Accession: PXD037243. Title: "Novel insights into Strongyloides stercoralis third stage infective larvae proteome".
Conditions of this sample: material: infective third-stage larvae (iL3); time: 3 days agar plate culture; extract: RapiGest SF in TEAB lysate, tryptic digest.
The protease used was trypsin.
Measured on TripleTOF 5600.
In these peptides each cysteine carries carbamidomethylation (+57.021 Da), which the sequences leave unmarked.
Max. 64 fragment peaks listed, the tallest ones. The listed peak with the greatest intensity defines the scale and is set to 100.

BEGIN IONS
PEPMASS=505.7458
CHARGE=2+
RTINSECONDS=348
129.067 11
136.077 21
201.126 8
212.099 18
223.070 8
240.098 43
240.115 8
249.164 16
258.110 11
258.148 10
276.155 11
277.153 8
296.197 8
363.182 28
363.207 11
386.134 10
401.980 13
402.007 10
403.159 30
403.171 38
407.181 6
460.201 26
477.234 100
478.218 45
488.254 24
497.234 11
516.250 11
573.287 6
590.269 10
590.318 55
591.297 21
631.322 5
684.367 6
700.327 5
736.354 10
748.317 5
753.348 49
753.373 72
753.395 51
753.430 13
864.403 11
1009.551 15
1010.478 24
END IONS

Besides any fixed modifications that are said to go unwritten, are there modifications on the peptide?
Nope.

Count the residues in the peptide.
It has 8 residues.

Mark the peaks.
276.155,y2
363.182,y3
477.234,y4
590.318,y5
753.373,y6
258.110,b2
258.148,y2-H2O
460.201,y4-NH3
573.287,y5-NH3
736.354,y6-NH3
864.403,y7-NH3
240.098,b2-H2O
403.159,b3-H2O
516.250,b4-H2O
497.234,p-NH3 2+
1010.478,p
277.153,int. YL
136.077,imm. Y

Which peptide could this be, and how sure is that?
1. EQYLNSEK | confident